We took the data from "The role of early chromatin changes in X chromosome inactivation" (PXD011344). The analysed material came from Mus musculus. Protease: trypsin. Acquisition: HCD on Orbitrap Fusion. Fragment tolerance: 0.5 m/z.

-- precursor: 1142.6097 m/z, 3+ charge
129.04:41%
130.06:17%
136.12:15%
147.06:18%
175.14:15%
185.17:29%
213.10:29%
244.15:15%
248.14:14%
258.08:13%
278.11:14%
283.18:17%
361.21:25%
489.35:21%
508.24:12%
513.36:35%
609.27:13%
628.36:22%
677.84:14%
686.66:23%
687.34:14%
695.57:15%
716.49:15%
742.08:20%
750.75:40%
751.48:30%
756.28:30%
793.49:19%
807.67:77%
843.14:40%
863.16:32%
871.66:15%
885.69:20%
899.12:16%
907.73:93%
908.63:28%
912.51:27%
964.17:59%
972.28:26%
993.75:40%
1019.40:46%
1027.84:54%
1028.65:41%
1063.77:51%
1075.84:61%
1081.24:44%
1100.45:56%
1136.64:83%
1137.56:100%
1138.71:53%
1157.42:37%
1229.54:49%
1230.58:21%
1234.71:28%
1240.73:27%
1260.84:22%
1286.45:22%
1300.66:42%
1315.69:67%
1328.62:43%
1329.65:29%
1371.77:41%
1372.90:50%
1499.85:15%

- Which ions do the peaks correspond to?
  129.04 a1 or y1-H2O; 147.06 y1; 248.14 y2; 361.21 y3; 489.35 y4; 513.36 b4; 687.34 b12(2+); 716.49 y6; 750.75 b13(2+) or y13(2+); 807.67 b14(2+); 843.14 b15(2+); 871.66 y15(2+); 907.73 b16(2+); 972.28 y26(3+); 1027.84 y18(2+) or b18(2+); 1063.77 b19(2+); 1136.64 precursor-H2O(3+); 1234.71 b22(2+); 1240.73 b11-NH3; 1300.66 y11; 1371.77 y12; 1372.90 b12; 1499.85 y13

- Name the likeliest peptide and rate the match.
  {"RKLDGETTDLQDQIAELQAQVDELKVQLTK": "confident"}

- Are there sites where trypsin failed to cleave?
  3; cleavage was missed after R1, K2 and K25.

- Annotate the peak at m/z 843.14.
  m/z: 843.14 | Ion: b15(2+) | Description: the first 15 residues (RKLDGETTDLQDQIA), charge 2+

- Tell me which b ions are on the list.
  b4, b12, b14, b15, b16, b19 and b22.

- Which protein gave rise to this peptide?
  Myosin-10 (Myh10, Q61879), residues 1058 to 1087.